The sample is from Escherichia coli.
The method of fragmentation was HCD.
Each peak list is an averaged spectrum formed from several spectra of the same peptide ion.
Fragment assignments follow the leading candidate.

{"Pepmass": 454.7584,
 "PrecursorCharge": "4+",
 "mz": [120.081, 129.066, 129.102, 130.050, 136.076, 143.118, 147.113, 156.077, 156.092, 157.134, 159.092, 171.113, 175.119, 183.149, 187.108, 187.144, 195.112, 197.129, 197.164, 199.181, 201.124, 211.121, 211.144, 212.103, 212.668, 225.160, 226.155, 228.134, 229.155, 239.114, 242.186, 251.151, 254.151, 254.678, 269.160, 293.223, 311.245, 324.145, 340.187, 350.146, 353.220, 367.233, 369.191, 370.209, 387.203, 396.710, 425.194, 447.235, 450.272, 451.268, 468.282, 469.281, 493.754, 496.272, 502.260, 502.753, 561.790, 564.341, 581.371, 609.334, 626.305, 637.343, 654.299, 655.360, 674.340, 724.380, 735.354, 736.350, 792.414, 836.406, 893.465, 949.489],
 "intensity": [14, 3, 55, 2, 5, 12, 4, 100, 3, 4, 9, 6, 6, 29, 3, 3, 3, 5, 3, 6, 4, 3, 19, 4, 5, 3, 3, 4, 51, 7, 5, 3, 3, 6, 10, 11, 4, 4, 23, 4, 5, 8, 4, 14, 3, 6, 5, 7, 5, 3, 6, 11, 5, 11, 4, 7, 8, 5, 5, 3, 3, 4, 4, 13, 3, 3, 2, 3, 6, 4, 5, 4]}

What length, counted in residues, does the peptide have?
The peptide has 15 residues.

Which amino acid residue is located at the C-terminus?
Histidine, H.

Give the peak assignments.
156.077 (y1+), 269.160 (y2+), 370.209 (y3+), 469.281 (y4+), 655.360 (y5+), 792.414 (y6+), 396.710 (y6++), 893.465 (y7+), 447.235 (y7++), 561.790 (y9++), 242.186 (b2+), 581.371 (b5+), 251.151 (y2-H2O+), 451.268 (y4-H2O+), 637.343 (y5-H2O+), 502.260 (y8-H2O++), 502.753 (y8-NH3++), 609.334 (y10-H2O++), 674.340 (y11-NH3++), 225.160 (b2-NH3+), 564.341 (b5-NH3+), 311.245 (a3+), 340.187 (int(PLE)), 369.191 (int(WVT-H2O)), 387.203 (int(WVT)), 425.194 (int(THW)), 468.282 (int(KPLE)), 159.092 (imm W)

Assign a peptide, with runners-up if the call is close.
LKPLELTQTHWVTLH
Assignment confidence: 98%

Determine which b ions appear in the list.
b2 and b5.

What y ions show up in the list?
y1, y2, y3, y4, y5, y6, y7 and y9.